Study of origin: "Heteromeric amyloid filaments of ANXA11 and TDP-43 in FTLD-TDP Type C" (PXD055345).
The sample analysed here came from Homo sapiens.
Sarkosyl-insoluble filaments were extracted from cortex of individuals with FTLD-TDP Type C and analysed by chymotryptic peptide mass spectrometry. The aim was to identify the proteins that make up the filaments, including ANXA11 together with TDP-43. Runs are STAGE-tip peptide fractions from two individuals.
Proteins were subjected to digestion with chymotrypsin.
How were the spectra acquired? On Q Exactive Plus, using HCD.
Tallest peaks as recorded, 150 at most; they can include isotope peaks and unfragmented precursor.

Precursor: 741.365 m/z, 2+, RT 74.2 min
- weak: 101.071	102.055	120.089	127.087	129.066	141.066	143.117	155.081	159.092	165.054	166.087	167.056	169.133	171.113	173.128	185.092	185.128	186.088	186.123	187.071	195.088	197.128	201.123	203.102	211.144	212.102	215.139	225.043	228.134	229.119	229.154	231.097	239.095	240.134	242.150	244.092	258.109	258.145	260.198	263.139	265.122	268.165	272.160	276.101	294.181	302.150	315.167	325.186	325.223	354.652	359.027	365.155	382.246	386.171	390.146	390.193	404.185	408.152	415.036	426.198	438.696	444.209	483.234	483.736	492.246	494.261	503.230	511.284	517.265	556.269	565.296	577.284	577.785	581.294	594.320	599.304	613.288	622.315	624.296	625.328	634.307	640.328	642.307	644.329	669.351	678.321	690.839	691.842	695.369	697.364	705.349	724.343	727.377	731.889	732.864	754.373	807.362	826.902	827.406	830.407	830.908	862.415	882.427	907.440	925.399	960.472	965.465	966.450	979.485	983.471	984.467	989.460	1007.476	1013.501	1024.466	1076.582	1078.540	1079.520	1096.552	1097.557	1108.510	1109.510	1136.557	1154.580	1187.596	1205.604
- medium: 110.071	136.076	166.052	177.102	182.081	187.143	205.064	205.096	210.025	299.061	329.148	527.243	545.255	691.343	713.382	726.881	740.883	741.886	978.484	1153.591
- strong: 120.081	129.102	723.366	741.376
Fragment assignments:
y1 +Y 182.08
y2 +F 329.15
y3 +G 386.17
b2 +GP 155.08
b3 +L 268.17
b5 +KD 511.28
b6 +N 625.33
b7 +E 754.37
b8 +Q 882.43
b9 +T 983.47
b9 2+ 492.25
b10 +I 1096.55
b11 +G 1153.59
b11 2+ 577.28
b5-NH3 494.26
b9-H2O 965.47
b9-NH3 966.45
b9-H2O 2+ 483.23
b10-H2O 1078.54
b10-NH3 1079.52
b11-NH3 1136.56
b12-NH3 2+ 642.31
a2 127.09
precursor-NH3 2+ 732.86
int. TIG 272.16
imm Q 101.07
imm E 102.06
imm F 120.08
imm Y 136.08
b9-H2O 2+ isotope 483.74
b11 2+ isotope 577.79
b9 isotope 984.47
b10 isotope 1097.56
Best hit: GPLKDNEQTIGFY 99%
PTMs: none | Explained intensity: 20% | Bond coverage: 10 of 12 | Taxon: Homo sapiens | Neutral mass: 1480.715 Da
Likely interfering peptide: M[+15.9949]GANIANEVAAEKF, 2+, precursor 740.86. Ions: y1 166.09, b2 205.06, b3 276.10, y2 294.18, b4 390.15, b5 503.23, y5 565.30, y9 978.48